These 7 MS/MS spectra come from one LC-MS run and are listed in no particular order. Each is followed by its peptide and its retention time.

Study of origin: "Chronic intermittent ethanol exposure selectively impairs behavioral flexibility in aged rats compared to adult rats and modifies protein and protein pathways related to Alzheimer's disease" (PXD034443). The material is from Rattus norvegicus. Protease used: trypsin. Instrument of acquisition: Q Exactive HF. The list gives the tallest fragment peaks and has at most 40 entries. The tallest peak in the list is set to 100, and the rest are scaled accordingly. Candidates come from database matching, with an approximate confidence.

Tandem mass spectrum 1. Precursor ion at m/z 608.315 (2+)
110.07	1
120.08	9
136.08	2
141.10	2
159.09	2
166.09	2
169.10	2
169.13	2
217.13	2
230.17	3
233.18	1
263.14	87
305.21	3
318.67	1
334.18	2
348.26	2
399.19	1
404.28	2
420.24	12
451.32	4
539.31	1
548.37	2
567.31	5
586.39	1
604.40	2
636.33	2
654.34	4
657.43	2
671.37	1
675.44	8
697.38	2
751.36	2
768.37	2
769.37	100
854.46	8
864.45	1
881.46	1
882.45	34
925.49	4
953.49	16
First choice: [TMTpro]-DFSDLAPF
Match probability: 0.99
Annotation: [(120.08, "imm(F)"), (141.10, "internal-AP-CO"), (166.09, "y1+"), (169.10, "internal-AP"), (263.14, "y2+"), (305.21, "tag ion"), (334.18, "y3+"), (420.24, "b1+"), (539.31, "a2+"), (567.31, "b2+"), (636.33, "b3-H2O+"), (654.34, "b3+"), (751.36, "b4-H2O+"), (769.37, "b4+"), (854.46, "a5+"), (864.45, "b5-H2O+"), (882.45, "b5+"), (925.49, "a6+"), (953.49, "b6+")]
Elution time: 98.2 minutes

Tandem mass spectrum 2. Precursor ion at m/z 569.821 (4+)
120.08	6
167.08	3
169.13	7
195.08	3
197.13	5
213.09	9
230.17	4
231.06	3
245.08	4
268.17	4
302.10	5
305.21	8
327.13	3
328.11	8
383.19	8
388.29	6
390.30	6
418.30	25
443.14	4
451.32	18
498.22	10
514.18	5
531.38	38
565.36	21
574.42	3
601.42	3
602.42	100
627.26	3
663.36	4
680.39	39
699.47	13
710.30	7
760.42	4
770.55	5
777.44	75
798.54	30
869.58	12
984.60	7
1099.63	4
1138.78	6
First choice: [TMTpro]-LIAPVADDETAVPN[Deamidated]NK[TMTpro]
Match probability: 0.95
Annotation: [(169.13, "internal-PV-CO"), (197.13, "internal-PV"), (213.09, "internal-PN[Deamidated]"), (231.06, "internal-DD"), (245.08, "internal-DE"), (268.17, "internal-APV"), (302.10, "internal-ADD"), (305.21, "tag ion"), (327.13, "internal-PN[Deamidated]N"), (383.19, "internal-PVAD"), (390.30, "a1+"), (418.30, "b1+"), (451.32, "y1+"), (498.22, "internal-PVADD"), (531.38, "b2+"), (565.36, "y2+"), (574.42, "a3+"), (602.42, "b3+"), (627.26, "internal-PVADDE"), (663.36, "y3-NH3+"), (680.39, "y3+"), (699.47, "b4+"), (760.42, "y4-NH3+"), (770.55, "a5+"), (777.44, "y4+"), (798.54, "b5+"), (869.58, "b6+"), (984.60, "b7+"), (1099.63, "b8+")]
Elution time: 74.3 minutes

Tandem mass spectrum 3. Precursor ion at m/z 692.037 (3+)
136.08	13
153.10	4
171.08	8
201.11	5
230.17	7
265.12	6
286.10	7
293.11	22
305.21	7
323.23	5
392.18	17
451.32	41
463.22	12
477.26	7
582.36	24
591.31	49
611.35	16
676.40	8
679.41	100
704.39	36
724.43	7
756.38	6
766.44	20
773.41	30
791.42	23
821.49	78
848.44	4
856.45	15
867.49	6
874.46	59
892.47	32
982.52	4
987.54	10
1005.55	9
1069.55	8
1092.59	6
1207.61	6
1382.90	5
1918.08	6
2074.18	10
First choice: [TMTpro]-GN[Deamidated]NLSTISDTSPMK[TMTpro]
Match probability: 0.95
Annotation: [(305.21, "tag ion"), (451.32, "y1+"), (477.26, "b2+"), (582.36, "y2+"), (591.31, "b3+"), (676.40, "a4+"), (679.41, "y3+"), (704.39, "b4+"), (766.44, "y4+"), (773.41, "b5-H2O+"), (791.42, "b5+"), (867.49, "y5+"), (874.46, "b6-H2O+"), (892.47, "b6+"), (982.52, "y6+"), (987.54, "b7-H2O+"), (1005.55, "b7+"), (1069.55, "y7+"), (1092.59, "b8+"), (1207.61, "b9+")]
Elution time: 60.2 minutes

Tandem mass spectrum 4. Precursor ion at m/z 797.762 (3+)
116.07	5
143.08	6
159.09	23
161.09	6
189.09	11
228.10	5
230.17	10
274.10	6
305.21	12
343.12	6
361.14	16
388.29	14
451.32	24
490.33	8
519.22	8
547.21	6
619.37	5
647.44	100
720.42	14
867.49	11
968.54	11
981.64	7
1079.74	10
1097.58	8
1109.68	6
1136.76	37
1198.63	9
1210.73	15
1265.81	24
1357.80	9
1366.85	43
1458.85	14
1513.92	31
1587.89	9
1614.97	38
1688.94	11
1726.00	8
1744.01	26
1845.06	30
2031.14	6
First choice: STGDWTETFTEGK[TMTpro]PVK[TMTpro]
Match probability: 0.99
Annotation: [(159.09, "imm(W)"), (161.09, "a2+"), (189.09, "b2+"), (228.10, "b3-H2O+"), (274.10, "internal-TGD"), (305.21, "tag ion"), (343.12, "b4-H2O+"), (361.14, "b4+"), (451.32, "y1+"), (490.33, "internal-GK[TMTpro]"), (519.22, "a5+"), (547.21, "b5+"), (619.37, "internal-EGK[TMTpro]"), (647.44, "y3+"), (720.42, "internal-TEGK[TMTpro]"), (1079.74, "y4+"), (1136.76, "y5+"), (1265.81, "y6+"), (1366.85, "y7+"), (1513.92, "y8+"), (1614.97, "y9+"), (1726.00, "y10-H2O+"), (1744.01, "y10+"), (1845.06, "y11+"), (2031.14, "y12+")]
Elution time: 61.9 minutes

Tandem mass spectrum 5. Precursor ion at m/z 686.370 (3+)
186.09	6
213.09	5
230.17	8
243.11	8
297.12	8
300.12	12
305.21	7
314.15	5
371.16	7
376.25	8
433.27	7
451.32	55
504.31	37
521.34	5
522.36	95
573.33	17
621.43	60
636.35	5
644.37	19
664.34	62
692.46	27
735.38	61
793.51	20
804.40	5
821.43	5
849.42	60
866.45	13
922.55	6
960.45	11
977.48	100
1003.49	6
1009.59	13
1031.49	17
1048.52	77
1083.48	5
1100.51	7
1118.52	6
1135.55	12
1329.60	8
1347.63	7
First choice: [TMTpro]-AGAC[Carbamidomethyl]ANQASETAVAK[TMTpro]
Match probability: 0.99
Annotation: [(186.09, "internal-AN"), (243.11, "internal-NQ"), (305.21, "tag ion"), (314.15, "internal-ANQ"), (376.25, "b1+"), (433.27, "b2+"), (451.32, "y1+"), (504.31, "b3+"), (522.36, "y2+"), (621.43, "y3+"), (636.35, "a4+"), (664.34, "b4+"), (692.46, "y4+"), (735.38, "b5+"), (793.51, "y5+"), (804.40, "y13-NH3++"), (821.43, "a6+"), (849.42, "b6+"), (922.55, "y6+"), (960.45, "b7-NH3+"), (977.48, "b7+"), (1009.59, "y7+"), (1031.49, "b8-NH3+"), (1048.52, "b8+"), (1118.52, "b9-NH3+"), (1135.55, "b9+"), (1347.63, "b11-H2O+")]
Elution time: 38.1 minutes

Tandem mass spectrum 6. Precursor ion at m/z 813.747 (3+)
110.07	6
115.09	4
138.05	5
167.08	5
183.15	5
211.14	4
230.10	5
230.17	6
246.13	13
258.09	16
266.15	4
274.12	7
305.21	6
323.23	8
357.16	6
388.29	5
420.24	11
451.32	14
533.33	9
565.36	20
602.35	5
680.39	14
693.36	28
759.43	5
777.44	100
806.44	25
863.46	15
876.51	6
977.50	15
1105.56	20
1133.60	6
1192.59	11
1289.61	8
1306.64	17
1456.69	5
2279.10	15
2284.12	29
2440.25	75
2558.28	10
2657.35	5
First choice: [TMTpro]-DIC[Carbamidomethyl]IGNQSNPC[Carbamidomethyl]VPN[Deamidated]NK[TMTpro]
Match probability: 0.98
Annotation: [(230.10, "internal-PC[Carbamidomethyl]-CO"), (246.13, "internal-IC[Carbamidomethyl]-CO"), (258.09, "internal-PC[Carbamidomethyl]"), (274.12, "internal-IC[Carbamidomethyl]"), (305.21, "tag ion"), (357.16, "internal-PC[Carbamidomethyl]V"), (420.24, "b1+"), (451.32, "y1+"), (533.33, "b2+"), (565.36, "y2+"), (680.39, "y3+"), (693.36, "b3+"), (759.43, "y4-H2O+"), (777.44, "y4+"), (806.44, "b4+"), (863.46, "b5+"), (876.51, "y5+"), (977.50, "b6+"), (1105.56, "b7+"), (1133.60, "y7+"), (1192.59, "b8+"), (1289.61, "b9-NH3+"), (1306.64, "b9+")]
Elution time: 58.8 minutes

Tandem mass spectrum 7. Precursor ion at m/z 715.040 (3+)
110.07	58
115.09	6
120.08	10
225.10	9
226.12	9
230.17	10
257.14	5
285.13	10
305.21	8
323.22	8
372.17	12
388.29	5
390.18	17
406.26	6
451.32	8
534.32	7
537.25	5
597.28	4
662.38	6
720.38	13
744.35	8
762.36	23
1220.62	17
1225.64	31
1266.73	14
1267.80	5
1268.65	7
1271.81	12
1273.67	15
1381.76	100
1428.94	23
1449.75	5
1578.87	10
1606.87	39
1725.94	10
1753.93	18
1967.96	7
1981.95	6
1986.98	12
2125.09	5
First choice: [TMTpro]-TQADNK[TMTpro]DPQFHSF
Match probability: 0.99
Annotation: [(110.07, "imm(H)"), (120.08, "imm(F)"), (225.10, "internal-HS"), (226.12, "internal-PQ"), (257.14, "internal-FH-CO"), (285.13, "internal-FH"), (305.21, "tag ion"), (372.17, "y3-H2O+"), (390.18, "y3+"), (406.26, "b1+"), (534.32, "b2+"), (537.25, "y4+"), (597.28, "internal-PQFHS"), (662.38, "internal-DNK[TMTpro]"), (720.38, "b4+"), (744.35, "y6-H2O+"), (762.36, "y6+"), (1266.73, "b6+"), (1381.76, "b7+"), (1578.87, "a9+"), (1606.87, "b9+"), (1725.94, "a10+"), (1753.93, "b10+")]
Elution time: 45.1 minutes